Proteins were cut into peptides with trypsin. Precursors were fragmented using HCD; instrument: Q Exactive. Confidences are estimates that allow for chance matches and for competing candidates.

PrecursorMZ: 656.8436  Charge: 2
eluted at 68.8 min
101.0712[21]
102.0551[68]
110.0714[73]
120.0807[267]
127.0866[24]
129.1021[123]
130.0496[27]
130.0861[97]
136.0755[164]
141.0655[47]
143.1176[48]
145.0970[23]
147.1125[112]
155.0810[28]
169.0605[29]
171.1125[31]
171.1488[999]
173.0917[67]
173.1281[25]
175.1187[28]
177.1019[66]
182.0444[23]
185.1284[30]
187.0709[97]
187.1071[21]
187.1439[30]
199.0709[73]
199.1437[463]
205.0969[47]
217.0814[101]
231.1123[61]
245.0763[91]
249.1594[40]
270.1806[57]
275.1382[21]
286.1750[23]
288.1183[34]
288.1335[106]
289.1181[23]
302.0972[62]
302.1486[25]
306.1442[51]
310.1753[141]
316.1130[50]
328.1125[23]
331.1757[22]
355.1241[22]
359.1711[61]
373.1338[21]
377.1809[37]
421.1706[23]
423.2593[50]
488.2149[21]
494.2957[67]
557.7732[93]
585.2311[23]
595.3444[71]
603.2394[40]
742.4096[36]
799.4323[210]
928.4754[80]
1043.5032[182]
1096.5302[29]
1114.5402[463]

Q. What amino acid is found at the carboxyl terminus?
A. Lysine (K)

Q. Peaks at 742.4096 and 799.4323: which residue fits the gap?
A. Measured gap 57.0227 versus residue mass 57.0215: a match to glycine (G).

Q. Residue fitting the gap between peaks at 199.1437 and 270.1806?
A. Gap: 71.0369 | Match: alanine (A) | Residue mass: 71.0371

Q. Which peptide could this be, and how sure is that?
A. VVAN[Deamidated]EGFTALYK
Est. probability: 99%
Runners-up: nothing close

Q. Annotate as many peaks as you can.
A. 102.06 -> imm E; 120.08 -> imm F; 129.10 -> y1-18; 130.09 -> y1-17; 136.08 -> imm Y; 143.12 -> int. VA-28; 145.10 -> int. TA-28; 147.11 -> y1; 155.08 -> int. TA-18; 171.11 -> int. VA; 171.15 -> a2; 173.09 -> int. TA; 177.10 -> int. GF-28; 185.13 -> int. AL; 187.07 -> int. AN[Deamidated]; 199.14 -> b2; 205.10 -> int. GF; 217.08 -> int. N[Deamidated]E-28; 245.08 -> int. N[Deamidated]E; 270.18 -> b3; 286.18 -> int. TAL; 288.13 -> int. GFT-18; 302.10 -> int. N[Deamidated]EG; 306.14 -> int. GFT; 310.18 -> y2; 316.11 -> int. AN[Deamidated]E; 373.13 -> int. AN[Deamidated]EG; 377.18 -> int. GFTA; 423.26 -> y3; 494.30 -> y4; 557.77 -> y10^2+; 595.34 -> y5; 742.41 -> y6; 799.43 -> y7; 928.48 -> y8; 1043.50 -> y9; 1096.53 -> y10-18; 1114.54 -> y10

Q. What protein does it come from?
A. ADP/ATP translocase (Bm5459, A0A0I9N461), residues 278 to 289.

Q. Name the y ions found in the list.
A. y1, y2, y3, y4, y5, y6, y7, y8, y9 and y10.

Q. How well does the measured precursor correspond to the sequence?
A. Error in ppm: +1.2 (calculated m/z 656.8428).

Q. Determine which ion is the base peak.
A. m/z 171.1488 represents a2, namely the first 2 residues (VV), charge 1+, minus CO.